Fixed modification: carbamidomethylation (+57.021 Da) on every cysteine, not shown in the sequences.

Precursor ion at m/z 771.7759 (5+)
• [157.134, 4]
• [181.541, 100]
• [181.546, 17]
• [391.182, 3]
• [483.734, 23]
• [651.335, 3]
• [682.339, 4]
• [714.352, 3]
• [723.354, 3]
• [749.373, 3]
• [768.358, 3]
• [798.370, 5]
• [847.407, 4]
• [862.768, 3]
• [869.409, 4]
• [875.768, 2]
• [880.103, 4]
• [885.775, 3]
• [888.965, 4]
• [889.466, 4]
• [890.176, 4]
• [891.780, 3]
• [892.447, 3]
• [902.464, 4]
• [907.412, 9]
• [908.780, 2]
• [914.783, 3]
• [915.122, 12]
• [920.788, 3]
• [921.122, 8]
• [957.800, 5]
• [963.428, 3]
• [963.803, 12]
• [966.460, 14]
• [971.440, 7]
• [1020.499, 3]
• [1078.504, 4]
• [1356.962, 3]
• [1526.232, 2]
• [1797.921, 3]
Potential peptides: {"AINSLGIHVLDSSRPTDPLSHSSNSSSEPAM[+15.9949]FIEDK": "probable, 90%"}
PTMs: oxidation on M31
Elemental formula: C163H260N46O60S
Mass error: +0.1 ppm
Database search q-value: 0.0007
Protein's organism: Homo sapiens
Measured neutral mass: 3853.843 Da
Fragment matches:
* 157.134 = a2
* 391.182 = y3
* 483.734 = y8^2
* 651.335 = y5
* 798.370 = y6
* 862.768 = b25^3
* 869.409 = y7
* 888.965 = b17^2
* 889.466 = b17^2 13C
* 891.780 = b26^3
* 902.464 = y8-CH4SO
* 920.788 = b27^3
* 921.122 = b27^3 13C
* 963.803 = b28^3
* 966.460 = y8

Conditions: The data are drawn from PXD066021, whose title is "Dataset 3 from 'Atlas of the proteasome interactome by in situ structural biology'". Sample: Homo sapiens. Recorded for this sample: strain: HCT116; material: cells; genotype: RPN11 biotin-TEV tagged knock-in; treatment: in situ SDA UV crosslinking. Proteolysis was carried out with trypsin. The peptides were measured on Orbitrap Eclipse.